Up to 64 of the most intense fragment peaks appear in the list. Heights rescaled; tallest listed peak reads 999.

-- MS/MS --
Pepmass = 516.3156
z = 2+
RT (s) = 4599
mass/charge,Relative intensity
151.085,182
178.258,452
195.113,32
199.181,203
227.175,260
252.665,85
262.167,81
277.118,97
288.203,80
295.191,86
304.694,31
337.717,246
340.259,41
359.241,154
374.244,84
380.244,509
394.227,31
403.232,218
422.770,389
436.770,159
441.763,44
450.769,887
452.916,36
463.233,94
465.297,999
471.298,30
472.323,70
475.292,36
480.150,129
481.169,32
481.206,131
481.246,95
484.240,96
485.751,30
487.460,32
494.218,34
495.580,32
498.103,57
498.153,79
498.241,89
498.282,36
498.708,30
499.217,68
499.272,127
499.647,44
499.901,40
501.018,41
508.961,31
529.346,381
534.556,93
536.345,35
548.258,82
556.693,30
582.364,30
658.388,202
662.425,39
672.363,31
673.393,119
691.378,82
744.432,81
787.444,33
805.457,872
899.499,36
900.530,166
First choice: LLFEGIARI [confident]
Formula: C49H82N12O12
Mass error: -0.8 ppm
Share of listed intensity explained: 43%
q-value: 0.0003
Species: Homo sapiens
Residues the ladder does not order: none
Assignments:
- y2, 288.203
- y3, 359.241
- y4, 472.323
- y5, 529.346
- y6, 658.388
- y7, 805.457
- y7^2, 403.232
- b2, 227.175
- b3, 374.244
- b6, 673.393
- b7, 744.432
- b8, 900.530
- b8^2, 450.769
- y7-18, 787.444
- y7-18^2, 394.227
- b8-18^2, 441.763
- a2, 199.181
- internal FE, 277.118

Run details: Origin (species): Homo sapiens. Recorded for this sample: material: brain tumor tissue; clinical group: medulloblastoma; extract: HLA class I immunoprecipitation (W6/32). Which protease was used? None; the peptides were measured undigested. Spectra were acquired by CID fragmentation; the instrument was Orbitrap Fusion Lumos.